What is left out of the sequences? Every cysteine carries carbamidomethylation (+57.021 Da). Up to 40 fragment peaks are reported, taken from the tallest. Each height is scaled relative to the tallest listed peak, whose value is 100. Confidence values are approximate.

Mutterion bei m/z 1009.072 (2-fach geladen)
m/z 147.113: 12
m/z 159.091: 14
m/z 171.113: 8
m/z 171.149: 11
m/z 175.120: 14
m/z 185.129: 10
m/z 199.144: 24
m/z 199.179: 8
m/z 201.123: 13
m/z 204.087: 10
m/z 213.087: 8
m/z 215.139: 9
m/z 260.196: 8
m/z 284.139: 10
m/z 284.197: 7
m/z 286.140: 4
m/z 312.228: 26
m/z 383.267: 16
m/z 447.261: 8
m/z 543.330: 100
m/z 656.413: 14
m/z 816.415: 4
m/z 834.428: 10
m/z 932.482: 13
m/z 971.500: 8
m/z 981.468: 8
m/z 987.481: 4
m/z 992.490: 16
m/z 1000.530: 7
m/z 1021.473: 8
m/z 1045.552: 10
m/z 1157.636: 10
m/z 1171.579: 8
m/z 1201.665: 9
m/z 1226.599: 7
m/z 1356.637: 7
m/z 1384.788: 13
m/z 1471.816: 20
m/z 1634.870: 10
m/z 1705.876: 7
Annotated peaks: 147.113 = y(1); 159.091 = W immonium; 171.113 = int GL; 171.149 = a(2); 185.129 = int LA; 199.144 = b(2); 260.196 = y(2); 284.139 = int PW; 284.197 = int VLA; 286.140 = int GLD; 312.228 = b(3); 383.267 = b(4); 447.261 = int VLAY; 543.330 = y(4); 656.413 = y(5); 1384.788 = y(13); 1471.816 = y(14); 1634.870 = y(15)
What it could be:
1. VVLAYSGGLDTTAIIPWLK: weak
2. VVLAYSGGLDTTALIPWLK: weak
Observed mass: 2016.129 Da

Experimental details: Proteolysis: trypsin.